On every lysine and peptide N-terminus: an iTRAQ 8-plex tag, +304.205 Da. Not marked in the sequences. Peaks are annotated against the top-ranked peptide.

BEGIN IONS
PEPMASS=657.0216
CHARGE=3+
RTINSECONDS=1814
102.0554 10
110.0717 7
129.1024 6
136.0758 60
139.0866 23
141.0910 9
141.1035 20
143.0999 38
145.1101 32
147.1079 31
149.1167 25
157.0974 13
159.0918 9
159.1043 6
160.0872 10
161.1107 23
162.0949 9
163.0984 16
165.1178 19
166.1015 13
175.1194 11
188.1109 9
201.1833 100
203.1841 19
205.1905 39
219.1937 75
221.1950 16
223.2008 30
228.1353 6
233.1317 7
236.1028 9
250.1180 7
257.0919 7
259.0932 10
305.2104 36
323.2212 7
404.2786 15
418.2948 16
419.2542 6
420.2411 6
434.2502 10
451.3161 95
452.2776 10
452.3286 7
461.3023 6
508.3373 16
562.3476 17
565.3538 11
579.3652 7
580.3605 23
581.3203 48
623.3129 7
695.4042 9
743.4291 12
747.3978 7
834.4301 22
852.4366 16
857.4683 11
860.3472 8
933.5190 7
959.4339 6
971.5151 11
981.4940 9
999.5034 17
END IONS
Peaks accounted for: 451.3161 y1, 580.3605 y2, 743.4291 y3, 857.4683 y4, 452.2776 b1, 581.3203 b2, 852.4366 b5, 999.5034 b6, 562.3476 y2-H2O, 747.3978 b4-H2O, 834.4301 b5-H2O, 981.4940 b6-H2O, 971.5151 a6, 102.0554 E immonium, 136.0758 Y immonium, 305.2104 intact tag
Putative peptide: FEPSSFINYEK, near certain
Modified residues: only the fixed ones; Share of listed intensity explained: 34%; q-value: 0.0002; Order not fixed by the main ion series: P3-S5

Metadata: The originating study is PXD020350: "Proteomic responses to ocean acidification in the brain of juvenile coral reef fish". Sample origin: Acanthochromis polyacanthus. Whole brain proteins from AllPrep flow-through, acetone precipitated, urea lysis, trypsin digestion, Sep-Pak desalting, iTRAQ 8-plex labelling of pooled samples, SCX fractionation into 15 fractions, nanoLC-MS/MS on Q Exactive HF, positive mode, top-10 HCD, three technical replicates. Conditions of this sample: material: whole brain; time: juvenile, 5 weeks old; extract: protein, tryptic peptides, SCX fractionated; mixed channels: control and elevated CO2 (short-term, long-term, inter-generational) for sensitive and tolerant parental phenotypes. The proteins had been digested by trypsin. The mass spectrometer used for acquisition was Q Exactive HF.